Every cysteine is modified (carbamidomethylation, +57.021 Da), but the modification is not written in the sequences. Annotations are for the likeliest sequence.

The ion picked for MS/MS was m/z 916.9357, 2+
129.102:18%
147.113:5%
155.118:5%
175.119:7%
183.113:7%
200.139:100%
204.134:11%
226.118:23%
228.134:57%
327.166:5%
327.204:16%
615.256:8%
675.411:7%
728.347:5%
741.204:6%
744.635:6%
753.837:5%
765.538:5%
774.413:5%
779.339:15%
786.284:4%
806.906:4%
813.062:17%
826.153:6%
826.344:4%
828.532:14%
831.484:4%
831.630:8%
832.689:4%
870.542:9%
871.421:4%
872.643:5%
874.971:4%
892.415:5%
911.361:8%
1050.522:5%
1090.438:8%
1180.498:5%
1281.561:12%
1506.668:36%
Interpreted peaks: 147.113 (y1 +K), 204.134 (y2 +G), 779.339 (y7), 892.415 (y8 +I), 1180.498 (y10 +CQ), 1281.561 (y11 +T), 1506.668 (y13 +PQ), 753.837 (y13(2+)), 228.134 (b2 +NI), 327.204 (b3 +V), 129.102 (y1-H2O), 200.139 (a2), 226.118 (PQ internal), 327.166 (PQT internal), 615.256 (PQTCQ internal)
First choice: NIVPQTCQICSDNVGK, very high
Explained intensity: 66%
Backbone bonds with an ion: 8 of 15

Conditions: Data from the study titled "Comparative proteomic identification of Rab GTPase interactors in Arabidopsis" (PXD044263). The sample was taken from Arabidopsis thaliana. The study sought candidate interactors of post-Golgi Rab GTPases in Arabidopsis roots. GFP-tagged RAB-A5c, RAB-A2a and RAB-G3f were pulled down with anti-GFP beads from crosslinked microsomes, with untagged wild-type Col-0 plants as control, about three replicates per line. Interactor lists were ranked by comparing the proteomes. Experimental condition: strain: Col-0; material: roots; treatment: naphthyl acetic acid; dose: 5 µM; time: 3 days after treatment (17 days growth); medium: 0.3x Murashige and Skoog, 1% sucrose, liquid; extract: anti-GFP co-immunoprecipitation of crosslinked microsomes. Digestion: trypsin. Instrument for these spectra: Q Exactive.